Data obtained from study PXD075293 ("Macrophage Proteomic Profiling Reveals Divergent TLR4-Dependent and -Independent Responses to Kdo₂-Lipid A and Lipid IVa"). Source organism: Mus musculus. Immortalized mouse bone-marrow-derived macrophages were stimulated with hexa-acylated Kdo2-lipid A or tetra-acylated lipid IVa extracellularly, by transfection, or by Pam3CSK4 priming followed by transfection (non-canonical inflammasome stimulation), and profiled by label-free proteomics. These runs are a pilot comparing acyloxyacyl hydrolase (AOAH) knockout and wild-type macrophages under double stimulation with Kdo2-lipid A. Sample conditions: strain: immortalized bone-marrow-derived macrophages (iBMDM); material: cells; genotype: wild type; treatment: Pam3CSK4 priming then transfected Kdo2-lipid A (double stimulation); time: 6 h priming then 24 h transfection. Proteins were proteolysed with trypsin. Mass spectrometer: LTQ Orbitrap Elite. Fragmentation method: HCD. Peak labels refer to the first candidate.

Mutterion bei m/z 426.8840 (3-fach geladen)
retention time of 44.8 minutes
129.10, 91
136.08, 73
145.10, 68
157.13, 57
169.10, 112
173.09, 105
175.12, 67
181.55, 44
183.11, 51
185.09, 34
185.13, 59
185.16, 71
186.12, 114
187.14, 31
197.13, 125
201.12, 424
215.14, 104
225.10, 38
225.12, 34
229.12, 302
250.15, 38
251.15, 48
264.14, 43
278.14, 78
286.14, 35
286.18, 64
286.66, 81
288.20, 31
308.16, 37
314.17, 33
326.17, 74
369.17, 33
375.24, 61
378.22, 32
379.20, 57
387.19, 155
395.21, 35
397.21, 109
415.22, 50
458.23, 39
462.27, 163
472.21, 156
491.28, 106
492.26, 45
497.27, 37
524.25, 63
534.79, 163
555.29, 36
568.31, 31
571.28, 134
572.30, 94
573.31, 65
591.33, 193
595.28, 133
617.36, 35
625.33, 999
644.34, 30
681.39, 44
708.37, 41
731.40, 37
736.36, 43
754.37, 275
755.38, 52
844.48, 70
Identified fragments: [(175.12, "y1"), (286.14, "y4(2+)"), (395.21, "b4"), (472.21, "y3"), (492.26, "y8(2+)"), (524.25, "b5"), (571.28, "y4"), (595.28, "b6"), (708.37, "b7")]
Potential peptides: {"HASVEALVC(+57.02)HR": "85%"}
Molecular formula: C53H87N19O16S; Theoretical neutral mass: 1277.6299 Da; Precursor error: +0.2 ppm; Share of listed intensity explained: 11%; From protein: Sorting nexin-2 (Snx2, Q9CWK8); Location: 324-334; Protein's organism: Mus musculus; Residues the ladder does not order: H1-S3, C9-H10